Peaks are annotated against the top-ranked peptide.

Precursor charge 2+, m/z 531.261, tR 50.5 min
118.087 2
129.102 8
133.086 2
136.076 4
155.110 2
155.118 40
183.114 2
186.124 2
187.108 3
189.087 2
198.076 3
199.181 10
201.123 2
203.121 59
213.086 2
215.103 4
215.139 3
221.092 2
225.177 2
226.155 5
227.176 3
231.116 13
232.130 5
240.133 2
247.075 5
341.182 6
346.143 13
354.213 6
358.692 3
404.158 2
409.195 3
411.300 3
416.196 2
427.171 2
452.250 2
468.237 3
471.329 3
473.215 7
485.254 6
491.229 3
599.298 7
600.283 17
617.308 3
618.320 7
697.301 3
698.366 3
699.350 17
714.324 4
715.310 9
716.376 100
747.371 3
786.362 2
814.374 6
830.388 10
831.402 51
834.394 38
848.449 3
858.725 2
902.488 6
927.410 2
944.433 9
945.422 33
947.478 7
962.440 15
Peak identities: 118.087 y1+ | 203.121 a2+ | 213.086 DP internal | 215.103 y2-NH3+ | 226.155 PK internal | 231.116 b2+ | 232.130 y2+ | 247.075 MD internal | 341.182 DPK internal | 346.143 b3+ | 354.213 PKQ internal | 358.692 y6++ | 473.215 y8-NH3++ | 485.254 PKQM internal | 491.229 y4+ | 599.298 PKQMN internal | 699.350 b6+ | 716.376 y6+ | 814.374 y7-NH3+ | 830.388 b7+ | 831.402 y7+ | 927.410 b8-NH3+ | 944.433 b8+ | 945.422 y8-NH3+ | 962.440 y8+
Top hit: VMDPKQMNV (99%)
Elemental formula: C44H76N12O14S2
Theoretical neutral mass: 1060.5045 Da
Source protein: Carboxypeptidase Q (CPQ, Q9Y646)
Location: 442-450
Observed mass: 1060.507 Da

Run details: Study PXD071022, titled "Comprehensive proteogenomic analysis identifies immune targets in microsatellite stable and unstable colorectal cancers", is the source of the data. Sample origin: Homo sapiens. No digest: the peptides were measured without adding a protease. Measured on Orbitrap Ascend.